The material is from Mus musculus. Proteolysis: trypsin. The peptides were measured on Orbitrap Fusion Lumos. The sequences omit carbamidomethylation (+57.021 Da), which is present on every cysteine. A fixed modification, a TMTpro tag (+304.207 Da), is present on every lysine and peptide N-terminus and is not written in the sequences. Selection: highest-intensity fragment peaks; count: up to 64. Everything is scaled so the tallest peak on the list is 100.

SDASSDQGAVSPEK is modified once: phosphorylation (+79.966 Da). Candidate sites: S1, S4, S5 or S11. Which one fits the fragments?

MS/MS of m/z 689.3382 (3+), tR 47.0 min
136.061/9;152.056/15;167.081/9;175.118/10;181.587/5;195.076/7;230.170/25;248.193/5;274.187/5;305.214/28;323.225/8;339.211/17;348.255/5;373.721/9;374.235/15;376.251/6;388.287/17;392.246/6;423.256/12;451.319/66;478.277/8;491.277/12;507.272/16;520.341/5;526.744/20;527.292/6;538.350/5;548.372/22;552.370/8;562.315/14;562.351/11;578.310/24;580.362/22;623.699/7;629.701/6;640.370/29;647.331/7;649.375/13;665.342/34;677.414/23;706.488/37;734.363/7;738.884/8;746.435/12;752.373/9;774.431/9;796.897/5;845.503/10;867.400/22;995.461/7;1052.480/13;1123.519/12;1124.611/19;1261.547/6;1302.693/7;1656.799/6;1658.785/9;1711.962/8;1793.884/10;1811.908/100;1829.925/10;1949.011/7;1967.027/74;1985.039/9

It is S11, and not S5, that fits b6 at 867.400, b8 at 1052.480 and b9 at 1123.519. Modification at S11 explains b4 at 665.342, b6 at 867.400 and b8 at 1052.480; modification at S4 does not. Supporting ion data: b3 at 578.310, b4 at 665.342 and b6 at 867.400. Fit: S11, not S1. The modification lies on S11, hence SDASSDQGAVS[Phospho]PEK.

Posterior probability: 99%
Matched peaks:
305.214	intact tag
339.211	y3++
373.721	y4-H3PO4++
392.246	b1
423.256	y5-H3PO4++
451.319	y1
507.272	b2
562.351	y2-H2O
578.310	b3
580.362	y2
647.331	b4-H2O
665.342	b4
677.414	y3
734.363	b5-H2O
746.435	y4-H3PO4
752.373	b5
845.503	y5-H3PO4
867.400	b6
995.461	b7
1052.480	b8
1123.519	b9